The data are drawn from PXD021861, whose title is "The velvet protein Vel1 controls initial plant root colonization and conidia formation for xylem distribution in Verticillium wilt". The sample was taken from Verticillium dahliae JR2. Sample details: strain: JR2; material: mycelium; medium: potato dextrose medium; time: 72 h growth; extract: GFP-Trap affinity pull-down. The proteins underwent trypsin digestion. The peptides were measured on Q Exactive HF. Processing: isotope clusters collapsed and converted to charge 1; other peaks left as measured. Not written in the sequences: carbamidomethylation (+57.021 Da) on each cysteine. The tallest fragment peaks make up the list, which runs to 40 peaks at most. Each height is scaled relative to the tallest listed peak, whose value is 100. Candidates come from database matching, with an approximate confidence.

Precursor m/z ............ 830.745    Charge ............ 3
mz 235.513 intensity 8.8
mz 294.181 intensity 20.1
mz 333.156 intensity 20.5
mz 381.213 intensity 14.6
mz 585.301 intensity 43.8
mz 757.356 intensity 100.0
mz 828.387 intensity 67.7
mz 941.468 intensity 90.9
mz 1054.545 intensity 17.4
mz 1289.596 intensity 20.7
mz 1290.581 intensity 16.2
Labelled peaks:
294.181 y2
381.213 y3
585.301 y5
757.356 y7
828.387 y8
941.468 y9
1054.545 y10
333.156 b3
1289.596 b13
What it could be:
1) QGFPSITDTGVADFILAGDGFSFK, 90%
Molecular formula: C115H168N26O36
Monoisotopic mass: 2489.2115 Da
Cleavages seen: 9 of 23
Organism: Verticillium dahliae
Observed mass: 2489.213 Da
Residues the ladder does not order: Q1-F3, P4-D13, G18-D19, G20-F21, F23-K24